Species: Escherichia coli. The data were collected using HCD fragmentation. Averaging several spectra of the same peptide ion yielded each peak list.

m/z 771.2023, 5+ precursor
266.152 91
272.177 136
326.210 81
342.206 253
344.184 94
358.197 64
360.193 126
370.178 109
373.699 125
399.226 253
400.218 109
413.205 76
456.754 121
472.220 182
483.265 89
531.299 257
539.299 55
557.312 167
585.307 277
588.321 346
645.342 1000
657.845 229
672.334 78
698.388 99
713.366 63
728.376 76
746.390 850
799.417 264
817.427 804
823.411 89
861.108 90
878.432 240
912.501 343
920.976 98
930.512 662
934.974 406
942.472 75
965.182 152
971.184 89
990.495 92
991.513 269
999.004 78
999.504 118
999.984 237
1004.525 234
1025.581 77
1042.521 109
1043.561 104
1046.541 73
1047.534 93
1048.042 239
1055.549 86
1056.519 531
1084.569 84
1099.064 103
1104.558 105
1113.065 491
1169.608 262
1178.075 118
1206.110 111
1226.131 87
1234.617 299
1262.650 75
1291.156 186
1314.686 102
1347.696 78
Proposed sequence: DLIGWIDQPSVELSNALMHHPDINLILATGGPGMVK [90%]
Mods: none; Elemental formula: C172H275N45O51S2; Calculated mass: 3850.9750 Da; Residues whose order the peaks leave open: D1-I3, D7-Q8, P9-V11, E12-I26, P32-K36
Peak assignments: 645.342 is y7, 746.390 is y8, 817.427 is y9, 930.512 is y10, 588.321 is y6, 912.501 is y10-H2O, 585.307 is b5, 799.417 is y9-H2O, 531.299 is y5, 342.206 is b3, 399.226 is b4, 472.220 is internal-GWID, 557.312 is a5, 360.193 is y3-NH3, 373.699 is y8++, 456.754 is y10-H2O++, 1314.686 is y25++, 698.388 is b6, 266.152 is y5++, 971.184 is y28+++, 1084.569 is y21-NH3++, 1025.581 is y11-H2O, 413.205 is internal-PSVE, 728.376 is y8-H2O